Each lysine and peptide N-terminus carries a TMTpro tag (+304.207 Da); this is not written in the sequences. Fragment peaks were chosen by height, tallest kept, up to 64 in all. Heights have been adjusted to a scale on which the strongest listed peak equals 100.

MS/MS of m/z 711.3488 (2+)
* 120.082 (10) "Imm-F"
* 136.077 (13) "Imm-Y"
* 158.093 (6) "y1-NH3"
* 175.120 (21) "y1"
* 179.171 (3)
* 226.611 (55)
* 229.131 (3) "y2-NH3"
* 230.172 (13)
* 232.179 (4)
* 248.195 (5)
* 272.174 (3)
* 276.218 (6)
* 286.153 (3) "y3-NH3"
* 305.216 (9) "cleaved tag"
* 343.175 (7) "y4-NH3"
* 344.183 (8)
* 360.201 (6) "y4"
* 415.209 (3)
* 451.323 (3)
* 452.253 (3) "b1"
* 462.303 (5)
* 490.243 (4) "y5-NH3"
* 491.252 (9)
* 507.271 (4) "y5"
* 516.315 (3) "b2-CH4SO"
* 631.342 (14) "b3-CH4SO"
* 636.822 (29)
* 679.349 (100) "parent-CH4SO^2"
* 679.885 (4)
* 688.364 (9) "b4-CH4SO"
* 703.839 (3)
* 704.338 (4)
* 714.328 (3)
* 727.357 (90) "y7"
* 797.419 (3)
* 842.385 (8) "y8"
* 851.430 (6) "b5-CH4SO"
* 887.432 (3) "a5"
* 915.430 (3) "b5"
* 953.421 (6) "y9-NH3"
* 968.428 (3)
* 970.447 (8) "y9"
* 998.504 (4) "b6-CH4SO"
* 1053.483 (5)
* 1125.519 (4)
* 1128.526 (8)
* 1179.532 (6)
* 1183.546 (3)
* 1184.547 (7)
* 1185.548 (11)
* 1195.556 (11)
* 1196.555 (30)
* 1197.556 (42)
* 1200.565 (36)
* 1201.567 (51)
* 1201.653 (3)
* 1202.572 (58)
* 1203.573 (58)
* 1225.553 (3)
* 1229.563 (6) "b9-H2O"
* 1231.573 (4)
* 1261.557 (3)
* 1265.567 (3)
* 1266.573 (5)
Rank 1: M[+15.9949]QDGYFGGAR
Match confidence: very strong
Other possibilities: none in contention
Modifications: oxidation on M1; Chemical formula: C55[13C]7H93N15[15N]2O19S; Monoisotopic mass: 1420.6730 Da; Precursor mass error: +7.1 ppm; Intensity explained: 40%; Organism: Mus musculus; Order taken from the database: G4-Y5, G7-A9

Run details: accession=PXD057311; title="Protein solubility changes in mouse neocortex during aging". The sample was sourced from Mus musculus. Sample conditions: run type: fraction series; material: neocortex; fraction: basic pH fraction 54. Protease: trypsin. For these measurements the instrument was Orbitrap Exploris 480 and fragmentation was done by HCD.